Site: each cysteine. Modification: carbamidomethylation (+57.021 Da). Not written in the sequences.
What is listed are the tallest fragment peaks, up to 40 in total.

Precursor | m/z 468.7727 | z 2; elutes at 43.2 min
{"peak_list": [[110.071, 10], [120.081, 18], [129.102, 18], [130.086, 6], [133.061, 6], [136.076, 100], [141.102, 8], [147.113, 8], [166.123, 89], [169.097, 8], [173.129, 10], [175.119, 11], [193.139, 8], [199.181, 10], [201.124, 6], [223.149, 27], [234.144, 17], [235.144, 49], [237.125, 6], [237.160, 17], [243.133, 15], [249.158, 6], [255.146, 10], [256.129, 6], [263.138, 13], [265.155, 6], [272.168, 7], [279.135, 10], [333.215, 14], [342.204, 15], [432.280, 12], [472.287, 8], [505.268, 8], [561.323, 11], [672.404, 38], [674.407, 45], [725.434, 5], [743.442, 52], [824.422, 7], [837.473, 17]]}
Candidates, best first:
* VYLEVVSK (0.99)
Modified residues: none
Formula: C44H73N9O13
Share of listed intensity explained: 47%
Species: Homo sapiens
Peptide ends: one end was not made by the enzyme
Residues whose order the peaks leave open: none
Annotated peaks:
  136.08 imm(Y)
  235.14 a2+
  674.41 y6+
  129.10 y1-H2O+
  234.14 y2+
  837.47 y7+
  342.20 internal LEV
  243.13 internal LE
  333.22 y3+
  263.14 b2+
  432.28 y4+
  561.32 y5+
  147.11 y1+
  505.27 b4+
  130.09 y1-NH3+

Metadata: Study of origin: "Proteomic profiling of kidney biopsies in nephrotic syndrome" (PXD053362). The origin of the sample is Homo sapiens. Kidney biopsies from children and adults with idiopathic nephrotic syndrome, classified as minimal change disease or focal segmental glomerulosclerosis across three age groups, were laser-microdissected into glomeruli and tubulointerstitium and analysed by label-free proteomics. The aim was to find proteomic patterns related to histological pattern and age. Conditions of this sample: material: laser-microdissected kidney biopsy tissue (FFPE); clinical group: idiopathic nephrotic syndrome. Digestion was done with trypsin. Peptides were fragmented with HCD and the spectra were recorded on Orbitrap Exploris 480.